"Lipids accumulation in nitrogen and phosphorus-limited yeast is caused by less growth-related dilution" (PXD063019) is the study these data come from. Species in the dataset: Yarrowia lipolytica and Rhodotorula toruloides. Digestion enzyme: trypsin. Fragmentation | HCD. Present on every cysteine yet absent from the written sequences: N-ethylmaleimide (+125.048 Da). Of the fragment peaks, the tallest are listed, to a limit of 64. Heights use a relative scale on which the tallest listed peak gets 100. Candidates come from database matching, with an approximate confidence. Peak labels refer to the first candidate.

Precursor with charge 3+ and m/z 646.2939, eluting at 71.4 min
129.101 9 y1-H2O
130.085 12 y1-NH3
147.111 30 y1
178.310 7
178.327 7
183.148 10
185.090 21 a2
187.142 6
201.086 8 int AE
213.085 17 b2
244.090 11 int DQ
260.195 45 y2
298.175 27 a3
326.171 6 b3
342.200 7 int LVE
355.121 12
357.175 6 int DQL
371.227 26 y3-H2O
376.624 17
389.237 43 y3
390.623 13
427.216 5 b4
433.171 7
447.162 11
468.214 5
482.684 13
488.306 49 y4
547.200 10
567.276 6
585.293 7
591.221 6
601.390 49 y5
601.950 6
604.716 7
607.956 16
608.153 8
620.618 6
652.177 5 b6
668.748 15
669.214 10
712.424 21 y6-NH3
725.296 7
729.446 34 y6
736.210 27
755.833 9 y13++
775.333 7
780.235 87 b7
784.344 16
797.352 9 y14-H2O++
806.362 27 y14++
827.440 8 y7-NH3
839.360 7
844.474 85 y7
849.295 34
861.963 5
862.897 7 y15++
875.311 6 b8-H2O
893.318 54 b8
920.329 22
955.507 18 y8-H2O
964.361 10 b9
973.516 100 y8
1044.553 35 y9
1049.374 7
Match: DPITGDQLAEDQLVEIK, carrying an iron(III) ion in place of three protons (+52.911 Da) at an undetermined site
Probability: 90%
Observed mass: 1935.860 Da